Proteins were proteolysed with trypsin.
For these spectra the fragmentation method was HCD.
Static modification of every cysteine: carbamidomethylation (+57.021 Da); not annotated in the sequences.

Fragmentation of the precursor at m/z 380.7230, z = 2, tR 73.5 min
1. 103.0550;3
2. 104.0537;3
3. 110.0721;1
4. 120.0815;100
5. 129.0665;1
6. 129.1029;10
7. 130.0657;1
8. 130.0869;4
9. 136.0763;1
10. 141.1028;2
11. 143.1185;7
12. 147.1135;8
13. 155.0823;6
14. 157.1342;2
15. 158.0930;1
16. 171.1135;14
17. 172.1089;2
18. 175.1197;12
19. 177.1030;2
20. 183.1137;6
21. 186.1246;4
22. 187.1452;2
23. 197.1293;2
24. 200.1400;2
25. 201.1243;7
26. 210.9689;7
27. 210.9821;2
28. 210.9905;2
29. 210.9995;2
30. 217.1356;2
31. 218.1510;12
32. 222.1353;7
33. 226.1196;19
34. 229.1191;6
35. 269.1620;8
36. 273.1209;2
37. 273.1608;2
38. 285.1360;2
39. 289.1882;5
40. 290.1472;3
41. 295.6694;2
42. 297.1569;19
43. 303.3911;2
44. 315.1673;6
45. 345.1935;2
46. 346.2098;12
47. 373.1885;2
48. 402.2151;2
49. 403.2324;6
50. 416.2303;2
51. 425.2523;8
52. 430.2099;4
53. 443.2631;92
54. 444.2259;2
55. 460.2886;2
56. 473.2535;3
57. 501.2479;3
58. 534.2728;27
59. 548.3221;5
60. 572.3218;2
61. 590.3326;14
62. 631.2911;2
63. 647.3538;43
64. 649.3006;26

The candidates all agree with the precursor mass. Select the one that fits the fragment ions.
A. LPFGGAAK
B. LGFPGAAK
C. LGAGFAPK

LGFPGAAK, candidate B.

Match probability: 0.99
Interpreted peaks: imm F = 120.0815, y5 = 443.2631, y7 = 647.3538, internal-PGAA = 297.1569, internal-PGA = 226.1196, y6 = 590.3326, b2 = 171.1135, y2 = 218.1510, y4 = 346.2098, y1-H2O = 129.1029, y1 = 147.1135, y2-NH3 = 201.1243, a2 = 143.1185, y5++ = 222.1353, internal-PG = 155.0823, y3 = 289.1882, y1-NH3 = 130.0869, y2-H2O = 200.1400, internal-FPGA = 373.1885, y6++ = 295.6694, internal-GA = 129.0665